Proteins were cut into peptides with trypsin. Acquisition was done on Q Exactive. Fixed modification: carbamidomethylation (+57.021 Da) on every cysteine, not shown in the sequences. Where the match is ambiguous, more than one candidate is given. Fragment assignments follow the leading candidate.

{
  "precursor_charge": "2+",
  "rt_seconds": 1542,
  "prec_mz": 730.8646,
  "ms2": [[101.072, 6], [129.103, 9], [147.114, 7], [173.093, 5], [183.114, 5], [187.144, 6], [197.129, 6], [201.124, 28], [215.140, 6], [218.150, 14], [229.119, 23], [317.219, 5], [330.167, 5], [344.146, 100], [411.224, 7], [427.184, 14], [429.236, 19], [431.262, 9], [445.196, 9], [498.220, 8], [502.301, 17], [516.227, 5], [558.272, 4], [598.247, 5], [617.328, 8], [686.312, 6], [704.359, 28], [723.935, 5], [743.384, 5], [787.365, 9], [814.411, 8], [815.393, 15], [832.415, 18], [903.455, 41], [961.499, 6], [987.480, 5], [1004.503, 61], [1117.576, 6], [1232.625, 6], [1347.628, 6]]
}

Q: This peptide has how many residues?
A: It contains 14 residues.

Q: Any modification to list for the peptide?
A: No.

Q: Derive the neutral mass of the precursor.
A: The neutral mass is 1459.715 Da, from (m/z − 1.00728) × 2.

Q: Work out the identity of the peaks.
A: 101.072 is Imm-Q; 129.103 is y(1)-18; 147.114 is y(1); 173.093 is internal-TA; 187.144 is internal-IT-28; 197.129 is internal-IT-18; 201.124 is a(2); 215.140 is internal-IT; 218.150 is y(2); 229.119 is b(2); 317.219 is y(3); 330.167 is internal-DIT; 344.146 is b(3); 431.262 is y(4); 445.196 is internal-DDIT; 502.301 is y(5); 617.328 is y(6); 704.359 is y(7); 814.411 is y(8)-18; 815.393 is y(8)-17; 832.415 is y(8); 903.455 is y(9); 987.480 is y(10)-17; 1004.503 is y(10); 1232.625 is y(12)

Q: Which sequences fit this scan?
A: IDDITAQSDANVAK [99%]

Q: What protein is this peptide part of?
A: NmrA-like domain-containing protein (MDCFG202_LOCUS449401, A0A9N8RKT1, Gibberella zeae), residues 234 to 247 (other genes whose proteins hold it: 1).

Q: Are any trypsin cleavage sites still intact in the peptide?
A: None present.